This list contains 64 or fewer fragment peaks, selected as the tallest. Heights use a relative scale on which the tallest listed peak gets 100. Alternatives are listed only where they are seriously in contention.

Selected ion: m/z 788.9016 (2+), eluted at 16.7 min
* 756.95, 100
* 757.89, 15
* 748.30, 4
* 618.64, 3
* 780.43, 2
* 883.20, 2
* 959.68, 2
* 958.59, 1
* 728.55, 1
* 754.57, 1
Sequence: (+229.16)-QQQGGM(+15.99)INWNR
Reliability: 0.60
Neutral mass: 1575.789 Da
Labelled peaks: -

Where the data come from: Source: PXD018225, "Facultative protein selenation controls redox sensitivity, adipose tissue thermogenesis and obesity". Sample organism: Mus musculus. The protease used was trypsin. Instrument and fragmentation method: LTQ Orbitrap Velos, CID. Fragment tolerance: 0.5 m/z.